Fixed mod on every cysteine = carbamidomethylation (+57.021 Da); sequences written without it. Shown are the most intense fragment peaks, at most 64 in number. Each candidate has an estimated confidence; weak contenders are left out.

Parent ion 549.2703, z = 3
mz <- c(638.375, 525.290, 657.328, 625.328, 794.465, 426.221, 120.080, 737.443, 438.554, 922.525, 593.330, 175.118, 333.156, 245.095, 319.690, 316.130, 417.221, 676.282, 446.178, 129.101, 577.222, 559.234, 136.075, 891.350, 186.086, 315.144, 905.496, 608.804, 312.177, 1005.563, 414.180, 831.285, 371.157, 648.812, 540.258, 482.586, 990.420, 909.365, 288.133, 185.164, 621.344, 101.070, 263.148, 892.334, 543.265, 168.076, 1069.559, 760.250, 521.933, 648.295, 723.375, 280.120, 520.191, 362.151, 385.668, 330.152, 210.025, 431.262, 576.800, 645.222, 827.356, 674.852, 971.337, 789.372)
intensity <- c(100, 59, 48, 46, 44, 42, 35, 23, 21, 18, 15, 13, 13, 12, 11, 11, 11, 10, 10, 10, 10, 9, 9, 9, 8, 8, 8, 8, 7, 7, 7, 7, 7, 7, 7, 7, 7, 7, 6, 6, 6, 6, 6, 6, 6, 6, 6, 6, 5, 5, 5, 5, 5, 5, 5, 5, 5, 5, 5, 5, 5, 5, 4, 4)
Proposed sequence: QGFPM[Oxidation]M[Oxidation]QGVLVNHR (99%)
Calculated monoisotopic mass: 1644.7865 Da | Matched intensity: 78% | Cleavages seen: 12 of 13 | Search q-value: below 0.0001 | Species: Toxoplasma gondii | Observed mass: 1644.789 Da
What each peak is:
101.070,a1
120.080,imm. F
168.076,b2-H2O
175.118,y1
186.086,b2
245.095,internal PM[Oxidation]
263.148,y4^2
312.177,y2
315.144,b3-H2O
316.130,b3-NH3
319.690,y5^2
333.156,b3
426.221,y3
438.554,y11^3
520.191,internal PM[Oxidation]M[Oxidation]Q
525.290,y4
543.265,p-H2O^3
559.234,b5-H2O
576.800,y10-CH4SO^2
608.804,y10^2
621.344,y5-NH3
625.328,y11-CH4SO^2
638.375,y5
648.812,y11-NH3^2
657.328,y11^2
676.282,internal PM[Oxidation]M[Oxidation]QGV
737.443,y6
794.465,y7
891.350,b8-H2O
892.334,b8-NH3
905.496,y8-NH3
909.365,b8
922.525,y8
990.420,b9-H2O
1005.563,y9-CH4SO
1069.559,y9

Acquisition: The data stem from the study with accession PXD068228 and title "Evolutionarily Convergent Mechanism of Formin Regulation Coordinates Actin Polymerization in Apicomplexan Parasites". Origin (species): Toxoplasma gondii ME49. The sample: strain: ME49; extract: in-gel tryptic digest. The proteins had been digested by trypsin. Instrument = Orbitrap Eclipse.